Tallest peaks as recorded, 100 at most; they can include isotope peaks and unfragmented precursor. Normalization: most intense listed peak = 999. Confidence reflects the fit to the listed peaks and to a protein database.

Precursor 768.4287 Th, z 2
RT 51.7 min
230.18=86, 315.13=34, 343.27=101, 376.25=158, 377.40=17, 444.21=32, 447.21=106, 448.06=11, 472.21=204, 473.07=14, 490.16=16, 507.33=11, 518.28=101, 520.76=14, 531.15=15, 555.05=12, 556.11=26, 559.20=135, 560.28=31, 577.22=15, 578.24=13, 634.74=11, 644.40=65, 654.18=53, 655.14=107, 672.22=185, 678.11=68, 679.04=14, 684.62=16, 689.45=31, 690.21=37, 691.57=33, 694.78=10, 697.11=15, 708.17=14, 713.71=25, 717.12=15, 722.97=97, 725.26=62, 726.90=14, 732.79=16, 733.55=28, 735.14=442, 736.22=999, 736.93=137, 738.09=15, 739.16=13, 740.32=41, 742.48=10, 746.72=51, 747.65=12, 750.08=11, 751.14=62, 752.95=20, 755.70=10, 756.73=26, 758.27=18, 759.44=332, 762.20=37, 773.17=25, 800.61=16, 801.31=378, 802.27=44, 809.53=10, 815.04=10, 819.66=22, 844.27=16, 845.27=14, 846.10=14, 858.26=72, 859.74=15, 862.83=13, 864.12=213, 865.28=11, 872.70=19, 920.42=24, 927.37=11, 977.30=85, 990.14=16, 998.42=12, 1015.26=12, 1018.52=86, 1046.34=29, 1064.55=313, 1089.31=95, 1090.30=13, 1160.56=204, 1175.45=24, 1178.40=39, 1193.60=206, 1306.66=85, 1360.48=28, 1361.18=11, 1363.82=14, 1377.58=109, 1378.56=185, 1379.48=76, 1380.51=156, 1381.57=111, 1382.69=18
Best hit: [+229.1629]-LESLEGC[+57.0215]AAK[+229.1629]
Posterior probability: 0.99
Modifications: a TMT 6/10/11-plex tag on the N-terminus, carbamidomethylation on C7 and a TMT 6/10/11-plex tag on K10 | Bond coverage: 9 of 9 | Source protein: Serine/threonine-protein phosphatase 4 regulatory subunit 1 (Ppp4r1, Q8K2V1) | Species: Mus musculus | Order not fixed by the main ion series: none
Assigned peaks: 735.14: y5 | 801.31: b5 | 759.44: precursor-H2O++ | 1064.55: y8 | 864.12: y6 | 1193.60: y9 | 472.21: b2 | 1160.56: b9 | 672.22: b4 | 376.25: y1 | 559.20: b3 | 447.21: y2 | 343.27: b1 | 518.28: y3 | 1089.31: b8 | 1018.52: b7 | 977.30: y7 | 858.26: b6 | 678.11: y4 | 644.40: a4 | 654.18: b4-H2O | 802.27: b5 M+1 | 315.13: a1 | 444.21: a2 | 560.28: b3 M+1 | 1046.34: y8-H2O | 1175.45: y9-H2O | 377.40: y1 M+1 | 473.07: b2 M+1 | 679.04: y4 M+1 | 1090.30: b8 M+1 | 448.06: y2 M+1 | 865.28: y6 M+1

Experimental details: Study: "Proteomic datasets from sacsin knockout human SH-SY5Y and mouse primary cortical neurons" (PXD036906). The specimen is from Mus musculus. The digestion used trypsin. Fragmentation was done with CID. Fragment m/z values are accurate only to about 0.5.